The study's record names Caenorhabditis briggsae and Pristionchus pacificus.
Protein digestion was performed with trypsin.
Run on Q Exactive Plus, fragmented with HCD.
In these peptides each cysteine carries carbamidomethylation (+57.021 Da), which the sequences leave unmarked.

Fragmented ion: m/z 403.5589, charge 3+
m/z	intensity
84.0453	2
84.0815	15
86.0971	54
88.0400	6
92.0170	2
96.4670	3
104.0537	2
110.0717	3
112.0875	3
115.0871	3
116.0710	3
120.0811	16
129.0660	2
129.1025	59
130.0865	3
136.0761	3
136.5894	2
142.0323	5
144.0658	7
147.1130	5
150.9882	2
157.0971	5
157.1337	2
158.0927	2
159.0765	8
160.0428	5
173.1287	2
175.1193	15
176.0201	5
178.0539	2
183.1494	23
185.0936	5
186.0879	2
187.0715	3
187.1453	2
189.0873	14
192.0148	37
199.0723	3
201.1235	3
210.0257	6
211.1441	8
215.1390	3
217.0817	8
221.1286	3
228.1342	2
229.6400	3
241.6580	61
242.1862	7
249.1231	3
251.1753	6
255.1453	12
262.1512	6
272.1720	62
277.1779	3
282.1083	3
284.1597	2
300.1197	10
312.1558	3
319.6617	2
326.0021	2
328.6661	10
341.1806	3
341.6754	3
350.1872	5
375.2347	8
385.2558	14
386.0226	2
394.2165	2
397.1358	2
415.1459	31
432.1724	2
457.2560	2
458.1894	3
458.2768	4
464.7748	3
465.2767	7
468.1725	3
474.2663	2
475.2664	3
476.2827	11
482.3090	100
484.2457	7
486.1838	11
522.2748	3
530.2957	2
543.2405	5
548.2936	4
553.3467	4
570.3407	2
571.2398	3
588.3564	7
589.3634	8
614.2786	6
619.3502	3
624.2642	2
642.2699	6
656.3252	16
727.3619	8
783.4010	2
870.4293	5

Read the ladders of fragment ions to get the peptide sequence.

At charge 3+, a precursor m/z of 403.5589 gives a neutral mass of 1207.655 Da.

Beginning at water plus a proton (19.018), read the y ions from the C-terminus:
y1 175.1193: +156.1015 = R
y2 272.1720: +97.0527 = P
y3 385.2558: +113.0838 = L/I
y4 482.3090: +97.0532 = P
y5 553.3467: +71.0377 = A
y7 783.4010: +230.0543 = a mass that would fit D + D
y8 870.4293: +87.0283 = S
From the last y ion to the intact peptide (MH+): 338.23 = a stretch that the mass alone does not identify

b-ion series, N-terminus onward, starting at 1.007 (a proton):
b2 242.1862: +241.1789 = a gap, perhaps K + L/I
b? 656.3252: +414.1390 = a stretch that the mass alone does not identify
b? 727.3619: +71.0367 = A

From b 242.1862, y 870.4293 and the neutral mass: 97.05 = P

From these steps alone: [241.1789 Da]PS[230.0543 Da]APLPR. Each L may be isoleucine.

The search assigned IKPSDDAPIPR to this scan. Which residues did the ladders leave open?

- IK: calculated 241.179, observed 241.1789
- DD: calculated 230.054, observed 230.0543
Whole peptide: calculated 1207.656 Da, measured 1207.655.

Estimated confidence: almost certain, 99%
Interpreted peaks: 84.0815 [Imm-K-17]; 86.0971 [Imm-L/I]; 88.0400 [Imm-D]; 112.0875 [Imm-R-17]; 136.5894 [y2^2]; 157.0971 [int. PS-28]; 158.0927 [y1-17]; 159.0765 [int. DA-28]; 175.1193 [y1]; 183.1494 [int. PI-28]; 185.0936 [int. PS]; 187.0715 [int. DA]; 211.1441 [int. PI]; 241.6580 [y4^2]; 242.1862 [b2]; 255.1453 [y2-17]; 272.1720 [y2]; 277.1779 [y5^2]; 282.1083 [int. PSD-18]; 300.1197 [int. PSD]; 319.6617 [b6-18^2]; 328.6661 [b6^2]; 385.2558 [y3]; 415.1459 [int. PSDD]; 482.3090 [y4]; 484.2457 [y9^2]; 486.1838 [int. PSDDA]; 548.2936 [y10^2]; 553.3467 [y5]; 656.3252 [b6]; 727.3619 [b7]; 783.4010 [y7]; 870.4293 [y8]